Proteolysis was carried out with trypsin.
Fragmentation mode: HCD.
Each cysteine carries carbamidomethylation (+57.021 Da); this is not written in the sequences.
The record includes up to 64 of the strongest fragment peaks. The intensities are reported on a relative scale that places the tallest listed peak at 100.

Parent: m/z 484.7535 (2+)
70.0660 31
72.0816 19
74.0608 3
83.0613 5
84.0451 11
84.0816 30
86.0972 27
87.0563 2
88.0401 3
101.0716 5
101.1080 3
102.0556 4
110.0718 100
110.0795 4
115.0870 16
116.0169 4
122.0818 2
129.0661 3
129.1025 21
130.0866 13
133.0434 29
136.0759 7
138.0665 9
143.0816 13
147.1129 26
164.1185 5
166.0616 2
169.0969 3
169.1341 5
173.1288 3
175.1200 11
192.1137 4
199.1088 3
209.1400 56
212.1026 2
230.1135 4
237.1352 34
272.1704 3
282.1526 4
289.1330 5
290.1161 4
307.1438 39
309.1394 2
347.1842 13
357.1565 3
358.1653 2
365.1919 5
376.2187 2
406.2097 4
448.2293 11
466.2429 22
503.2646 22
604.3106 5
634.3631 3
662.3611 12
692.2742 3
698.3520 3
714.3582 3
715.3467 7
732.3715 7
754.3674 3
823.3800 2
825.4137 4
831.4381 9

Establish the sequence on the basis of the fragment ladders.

The precursor sits at m/z 484.7535 with charge 2+, so the neutral mass is 967.492 Da.

In the y series, reading runs from the C-terminus and begins at water plus a proton (19.018):
y1 147.1129: +128.0951 = K
y2 307.1438: +160.0309 = C(+57.02)
y3 406.2097: +99.0659 = V
y4 503.2646: +97.0549 = P
y5 604.3106: +101.0460 = T
y6 732.3715: +128.0609 = Q
y7 831.4381: +99.0666 = V
Spacing between the final y ion and MH+: 137.06 = H

The b-ion series, read from the N-terminus, with a start of 1.007 (one proton):
b2 237.1352: +236.1279 = a gap consistent with H + V
b3 365.1919: +128.0567 = Q
b4 466.2429: +101.0510 = T
b6 662.3611: +196.1182 = a gap consistent with P + V
What is left from the last b ion to MH+ less water: 288.13 = a gap consistent with C(+57.02) + K

The spectrum is assigned to HVQTPVCK, calculated mass 967.491 Da.

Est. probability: 99%
Matched peaks:
imm H	110.0718
a2	209.1400
y2	307.1438
b2	237.1352
imm P	70.0660
imm K-NH3	84.0816
imm C(cam)	133.0434
y1	147.1129
y4	503.2646
b4	466.2429
y1-H2O	129.1025
imm V	72.0816
y1-NH3	130.0866
b3-H2O	347.1842
b6	662.3611
b4-H2O	448.2293
imm Q-NH3	84.0451
y7	831.4381
y6	732.3715
y6-NH3	715.3467
imm Q	101.0716
y5	604.3106
y2-H2O	289.1330
b3	365.1919
b5^2+	282.1526
QT internal	230.1135
y3	406.2097
y2-NH3	290.1161
imm K	101.1080
PVC internal	357.1565
imm T	74.0608
a6	634.3631
TP internal	199.1088
y6-H2O	714.3582
QT-H2O internal	212.1026